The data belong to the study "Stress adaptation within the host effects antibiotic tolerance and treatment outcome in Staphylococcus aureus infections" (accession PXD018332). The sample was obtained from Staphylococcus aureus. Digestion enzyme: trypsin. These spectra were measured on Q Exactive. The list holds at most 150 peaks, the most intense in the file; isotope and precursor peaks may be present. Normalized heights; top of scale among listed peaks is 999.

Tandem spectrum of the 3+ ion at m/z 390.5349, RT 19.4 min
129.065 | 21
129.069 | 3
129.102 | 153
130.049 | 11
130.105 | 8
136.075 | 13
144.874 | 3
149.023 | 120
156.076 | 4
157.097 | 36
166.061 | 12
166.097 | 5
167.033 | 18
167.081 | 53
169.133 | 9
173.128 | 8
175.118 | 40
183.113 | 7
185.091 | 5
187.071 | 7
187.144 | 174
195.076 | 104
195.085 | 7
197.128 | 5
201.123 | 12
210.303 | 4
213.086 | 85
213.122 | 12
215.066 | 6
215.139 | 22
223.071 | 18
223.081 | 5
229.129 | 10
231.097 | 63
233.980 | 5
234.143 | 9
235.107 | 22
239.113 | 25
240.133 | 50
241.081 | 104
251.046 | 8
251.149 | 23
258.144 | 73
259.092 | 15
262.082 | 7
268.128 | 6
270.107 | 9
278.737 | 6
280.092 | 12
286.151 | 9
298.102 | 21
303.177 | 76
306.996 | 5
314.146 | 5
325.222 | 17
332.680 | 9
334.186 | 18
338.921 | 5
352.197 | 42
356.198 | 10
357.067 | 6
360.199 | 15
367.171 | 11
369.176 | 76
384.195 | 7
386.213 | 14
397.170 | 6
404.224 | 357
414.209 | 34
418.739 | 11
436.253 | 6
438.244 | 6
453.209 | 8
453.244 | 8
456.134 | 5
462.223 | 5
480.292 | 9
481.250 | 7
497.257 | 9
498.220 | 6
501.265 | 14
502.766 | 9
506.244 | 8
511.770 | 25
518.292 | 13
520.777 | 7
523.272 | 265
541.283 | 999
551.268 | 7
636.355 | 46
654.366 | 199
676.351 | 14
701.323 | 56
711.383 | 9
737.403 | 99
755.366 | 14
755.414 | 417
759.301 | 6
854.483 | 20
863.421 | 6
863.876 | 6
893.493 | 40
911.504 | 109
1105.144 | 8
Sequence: EEGVTIHTGAR
Probability: 99%
Modified residues: none | Elemental formula: C48H80N16O18 | Calculated monoisotopic mass: 1168.5836 Da | Mass error: -0.7 ppm | Bond coverage: 9 of 10 | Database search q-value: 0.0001 | Species: Staphylococcus aureus | Neutral mass: 1168.583 Da | Stretches of unproven order: G9-A10
Peak annotations: 175.118 [y1] | 303.177 [y3] | 404.224 [y4] | 541.283 [y5] | 654.366 [y6] | 755.414 [y7] | 854.483 [y8] | 911.504 [y9] | 520.777 [y10^2] | 259.092 [b2] | 229.129 [y2-NH3] | 286.151 [y3-NH3] | 386.213 [y4-H2O] | 523.272 [y5-H2O] | 636.355 [y6-H2O] | 737.403 [y7-H2O] | 418.739 [y8-H2O^2] | 893.493 [y9-H2O] | 511.770 [y10-H2O^2] | 241.081 [b2-H2O] | 298.102 [b3-H2O] | 397.170 [b4-H2O] | 498.220 [b5-H2O] | 231.097 [a2] | 129.065 [internal-GA] | 129.102 [internal-GV-CO] | 157.097 [internal-GV] | 173.128 [internal-VT-CO] | 183.113 [internal-VT-H2O] | 187.071 [internal-EG] | 187.144 [internal-TI-CO] | 197.128 [internal-TI-H2O] | 201.123 [internal-VT] | 215.139 [internal-TI] | 239.113 [internal-HT] | 240.133 [internal-GVT-H2O] | 251.149 [internal-IH] | 258.144 [internal-GVT] | 334.186 [internal-TIH-H2O] | 352.197 [internal-TIH] | 367.171 [internal-HTGA] | 453.244 [internal-TIHT] | 130.105 [internal-GV-CO 13C]